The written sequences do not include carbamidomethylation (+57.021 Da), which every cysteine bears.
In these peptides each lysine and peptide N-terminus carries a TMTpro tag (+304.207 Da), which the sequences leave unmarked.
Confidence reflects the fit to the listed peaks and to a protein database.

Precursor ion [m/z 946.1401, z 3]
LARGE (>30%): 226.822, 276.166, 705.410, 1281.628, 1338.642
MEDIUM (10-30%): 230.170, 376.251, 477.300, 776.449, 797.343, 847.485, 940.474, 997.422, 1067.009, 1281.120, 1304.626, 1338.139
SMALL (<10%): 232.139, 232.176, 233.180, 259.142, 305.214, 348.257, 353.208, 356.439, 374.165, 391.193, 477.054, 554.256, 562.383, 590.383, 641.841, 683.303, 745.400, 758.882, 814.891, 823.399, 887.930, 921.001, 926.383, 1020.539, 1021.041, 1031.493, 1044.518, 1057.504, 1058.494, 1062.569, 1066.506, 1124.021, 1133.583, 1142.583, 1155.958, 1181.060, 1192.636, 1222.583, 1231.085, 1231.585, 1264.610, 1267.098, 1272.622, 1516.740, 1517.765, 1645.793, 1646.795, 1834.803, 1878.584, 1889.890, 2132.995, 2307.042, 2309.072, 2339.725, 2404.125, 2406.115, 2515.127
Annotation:
m/z 259.14: y2-NH3
m/z 276.17: y2
m/z 305.21: cleaved tag
m/z 348.26: a1
m/z 374.17: y3-NH3
m/z 376.25: b1
m/z 391.19: y3
m/z 477.30: b2
m/z 554.26: y4
m/z 562.38: a3
m/z 590.38: b3
m/z 683.30: y5
m/z 705.41: b4
m/z 758.88: y10^2
m/z 776.45: b5
m/z 797.34: y6
m/z 814.89: y11-NH3^2
m/z 823.40: y11^2
m/z 847.49: b6
m/z 887.93: y12^2
m/z 926.38: y7
m/z 997.42: y8
m/z 1020.54: b14^2
m/z 1021.04: b14^2 iso1
m/z 1057.50: y16-H2O^2
m/z 1062.57: b8
m/z 1066.51: y16^2
m/z 1124.02: y17^2
m/z 1231.09: y19^2
m/z 1231.59: y19^2 iso1
m/z 1272.62: b18-NH3^2
m/z 1281.12: b18^2
m/z 1281.63: b18^2 iso1
m/z 1645.79: y11
m/z 1646.80: y11 iso1
Ranked matches:
  ATIDAATNEESKAENEYDTR 99%
Modified residues: only the fixed ones
Precursor error: -1.2 ppm
Share of listed intensity explained: 59%
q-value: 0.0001
From protein: Transcription elongation factor GreA/GreB C-terminal domain-containing protein (Bd3631, Q6MHB9)
Observed mass: 2835.398 Da

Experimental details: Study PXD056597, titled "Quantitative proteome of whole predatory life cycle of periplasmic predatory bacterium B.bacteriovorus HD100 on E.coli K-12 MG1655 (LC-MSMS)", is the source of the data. Organism(s): Bdellovibrio bacteriovorus HD100. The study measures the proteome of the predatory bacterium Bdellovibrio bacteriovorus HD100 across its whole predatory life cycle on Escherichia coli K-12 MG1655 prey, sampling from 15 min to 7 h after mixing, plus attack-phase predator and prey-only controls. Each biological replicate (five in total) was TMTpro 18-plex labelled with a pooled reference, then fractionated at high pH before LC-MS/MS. Conditions of this sample: strain: HD100 and K-12 MG1655; material: cell pellet; genotype: wild type; medium: Ca/HEPES buffer. The digestion used trypsin. What were the spectra measured on? Orbitrap Fusion Lumos.